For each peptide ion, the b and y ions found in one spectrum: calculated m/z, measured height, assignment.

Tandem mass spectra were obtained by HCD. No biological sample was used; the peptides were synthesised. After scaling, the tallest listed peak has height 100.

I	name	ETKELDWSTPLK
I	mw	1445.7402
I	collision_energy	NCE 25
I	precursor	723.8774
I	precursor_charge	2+
# ProductMz	RelativeIntensity	ion
147.113	24.00	y1
231.098	6.64	b2
260.197	6.35	y2
357.250	88.43	y3
359.193	11.49	b3
458.297	24.30	y4
488.235	24.60	b4
545.329	26.83	y5
601.319	14.05	b5
608.832	100.00	y10(2+)
659.356	85.30	y11(2+)
716.346	34.08	b6
731.409	87.30	y6
846.436	60.94	y7
902.425	5.04	b7
959.520	67.48	y8
989.457	4.37	b8
1088.562	74.17	y9
1090.505	11.53	b9
1216.657	12.76	y10
1300.642	8.04	b11
END

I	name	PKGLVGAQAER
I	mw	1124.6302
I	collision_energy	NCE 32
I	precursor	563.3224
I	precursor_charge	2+
# ProductMz	RelativeIntensity	ion
175.119	9.02	y1
226.155	26.05	b2
283.176	6.37	b3
304.162	1.74	y2
375.199	1.38	y3
396.261	8.11	b4
495.329	9.53	b5
503.257	2.98	y4
514.796	39.26	y10(2+)
552.350	1.33	b6
574.294	4.84	y5
623.388	1.25	b7
631.316	45.83	y6
730.384	40.16	y7
822.483	0.56	b9
843.468	10.78	y8
900.490	100.00	y9
951.526	1.48	b10
1028.585	7.62	y10
END

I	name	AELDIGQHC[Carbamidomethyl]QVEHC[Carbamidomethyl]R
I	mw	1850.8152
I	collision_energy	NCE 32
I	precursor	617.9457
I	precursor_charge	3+
# ProductMz	RelativeIntensity	ion
175.119	8.43	y1
201.087	88.04	b2
236.608	2.20	y3(2+)
314.171	6.88	b3
335.150	12.10	y2
429.198	13.75	b4
472.209	23.39	y3
494.708	5.36	y7(2+)
563.237	39.38	y8(2+)
599.304	1.80	b6
601.251	22.36	y4
627.267	5.59	y9(2+)
655.777	93.65	y10(2+)
700.320	13.42	y5
712.320	77.88	y11(2+)
769.833	94.48	y12(2+)
826.375	100.00	y13(2+)
828.378	11.61	y6
839.359	3.55	b14(2+)
890.896	5.56	y14(2+)
988.409	25.27	y7
1125.468	14.90	y8
1251.579	1.43	b11
1310.548	3.17	y10
END

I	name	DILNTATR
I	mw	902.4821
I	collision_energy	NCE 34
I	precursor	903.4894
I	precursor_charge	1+
# ProductMz	RelativeIntensity	ion
175.119	53.03	y1
229.118	30.83	b2
276.167	7.60	y2
342.202	22.78	b3
347.204	10.48	y3
448.251	10.94	y4
456.245	10.92	b4
557.293	16.15	b5
562.294	6.63	y5
628.330	4.74	b6
675.378	7.23	y6
729.378	2.75	b7
788.462	100.00	y7
END

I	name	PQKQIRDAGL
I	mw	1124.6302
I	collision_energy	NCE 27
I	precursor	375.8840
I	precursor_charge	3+
# ProductMz	RelativeIntensity	ion
132.102	19.64	y1
189.123	6.19	y2
226.119	13.34	b2
241.640	0.42	b4(2+)
260.160	0.49	y3
298.182	0.35	b5(2+)
354.214	1.94	b3
433.746	10.01	b7(2+)
450.767	1.57	y8(2+)
469.264	12.45	b8(2+)
482.272	1.63	b4
497.775	100.00	b9(2+)
514.796	2.13	y9(2+)
531.289	3.55	y5
595.356	0.33	b5
644.373	2.52	y6
772.431	1.45	y7
END

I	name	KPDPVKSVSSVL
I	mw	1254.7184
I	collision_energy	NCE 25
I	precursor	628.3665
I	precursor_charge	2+
# ProductMz	RelativeIntensity	ion
132.102	2.31	y1
226.155	15.22	b2
231.170	6.47	y2
318.202	1.59	y3
341.182	36.06	b3
405.234	2.35	y4
426.253	1.72	b8(2+)
458.279	0.67	y9(2+)
469.769	6.61	b9(2+)
513.285	15.32	b10(2+)
537.303	7.67	b5
562.819	100.00	b11(2+)
564.319	9.22	y11(2+)
591.335	1.67	y6
665.398	7.16	b6
719.430	2.64	y7
752.430	1.87	b7
851.499	9.16	b8
915.551	31.96	y9
938.531	6.34	b9
1025.563	6.56	b10
1030.578	11.38	y10
1124.631	2.19	b11
1127.631	9.38	y11
END

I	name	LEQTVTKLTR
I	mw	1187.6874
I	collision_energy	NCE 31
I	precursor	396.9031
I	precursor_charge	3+
# ProductMz	RelativeIntensity	ion
175.119	32.23	y1
243.134	21.23	b2
276.167	16.10	y2
309.700	15.77	y5(2+)
359.235	11.38	y6(2+)
371.193	4.73	b3
389.251	42.21	y3
409.758	25.46	y7(2+)
473.788	21.41	y8(2+)
517.346	35.69	y4
538.309	40.36	y9(2+)
618.393	100.00	y5
717.462	42.38	y6
818.509	61.57	y7
END

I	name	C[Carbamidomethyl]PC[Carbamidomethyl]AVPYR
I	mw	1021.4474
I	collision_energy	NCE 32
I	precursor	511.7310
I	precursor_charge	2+
# ProductMz	RelativeIntensity	ion
175.119	18.29	y1
258.091	23.41	b2
338.182	3.94	y2
383.189	8.01	y6(2+)
418.121	22.35	b3
431.716	79.74	y7(2+)
435.235	100.00	y3
489.158	11.61	b4
534.303	42.36	y4
588.227	5.34	b5
605.341	71.68	y5
765.371	91.89	y6
862.424	25.85	y7
END

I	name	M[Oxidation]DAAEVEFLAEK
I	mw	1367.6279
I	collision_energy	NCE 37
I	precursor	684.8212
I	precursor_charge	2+
# ProductMz	RelativeIntensity	ion
147.113	22.81	y1
263.070	100.00	b2
276.155	19.14	y2
334.107	72.41	b3
347.193	47.14	y3
405.144	8.42	b4
460.277	28.83	y4
518.271	0.92	y9(2+)
534.186	4.55	b5
607.345	26.51	y5
633.255	1.82	b6
736.388	20.43	y6
835.456	19.08	y7
964.499	12.26	y8
1035.536	13.92	y9
1106.573	4.94	y10
1221.600	1.83	y11
END

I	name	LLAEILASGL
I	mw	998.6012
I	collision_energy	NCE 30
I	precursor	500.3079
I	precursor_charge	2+
# ProductMz	RelativeIntensity	ion
132.102	81.69	y1
189.123	100.00	y2
227.175	38.21	b2
276.155	51.32	y3
298.213	18.86	b3
347.193	20.96	y4
427.255	58.69	b4
460.277	14.12	y5
540.339	45.46	b5
653.423	21.09	b6
724.460	8.53	b7
868.514	3.67	b9
END

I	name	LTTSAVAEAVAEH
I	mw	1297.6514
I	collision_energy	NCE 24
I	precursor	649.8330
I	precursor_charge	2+
# ProductMz	RelativeIntensity	ion
156.077	8.84	y1
215.139	34.18	b2
285.119	5.39	y2
356.156	22.17	y3
403.219	4.72	b4
455.225	11.38	y4
474.256	15.97	b5
526.262	18.77	y5
542.767	17.35	y11(2+)
573.324	15.69	b6
593.291	6.46	y12(2+)
644.361	6.74	b7
655.305	30.05	y6
726.342	100.00	y7
773.404	3.31	b8
825.410	79.88	y8
844.441	5.09	b9
896.447	29.35	y9
943.509	5.17	b10
983.479	33.25	y10
1084.527	57.67	y11
1185.575	8.17	y12
END

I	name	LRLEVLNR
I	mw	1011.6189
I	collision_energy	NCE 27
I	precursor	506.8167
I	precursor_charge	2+
# ProductMz	RelativeIntensity	ion
175.119	67.33	y1
270.192	31.88	b2
289.162	7.31	y2
402.246	16.09	y3
450.275	12.38	y7(2+)
501.314	62.60	y4
512.319	49.39	b4
611.388	36.69	b5
630.357	29.15	y5
724.472	38.96	b6
743.441	100.00	y6
838.515	60.69	b7
END

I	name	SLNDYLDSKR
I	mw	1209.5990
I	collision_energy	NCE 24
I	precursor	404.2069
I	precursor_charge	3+
# ProductMz	RelativeIntensity	ion
175.119	4.11	y1
195.627	7.36	y3(2+)
201.123	16.42	b2
253.140	1.16	y4(2+)
303.214	1.37	y2
309.682	2.70	y5(2+)
315.166	0.41	b3
390.246	7.46	y3
391.214	15.45	y6(2+)
430.193	0.60	b4
448.727	19.80	y7(2+)
505.273	23.95	y4
505.749	100.00	y8(2+)
562.291	9.08	y9(2+)
618.357	24.82	y5
781.420	18.37	y6
896.447	4.04	y7
END

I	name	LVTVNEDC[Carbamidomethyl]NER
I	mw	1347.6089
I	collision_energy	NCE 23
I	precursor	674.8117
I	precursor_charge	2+
# ProductMz	RelativeIntensity	ion
175.119	3.93	y1
213.160	50.59	b2
304.162	2.40	y2
314.207	31.47	b3
413.276	7.89	b4
418.204	3.74	y3
468.677	12.68	y7(2+)
518.212	4.95	y8(2+)
527.319	3.72	b5
568.735	67.38	y9(2+)
578.235	9.28	y4
618.270	9.19	y10(2+)
656.361	4.22	b6
693.262	29.66	y5
771.388	2.06	b7
822.305	22.96	y6
936.348	100.00	y7
1035.416	29.30	y8
1045.462	0.37	b9
1136.464	81.01	y9
1174.505	0.55	b10
1235.532	1.92	y10
END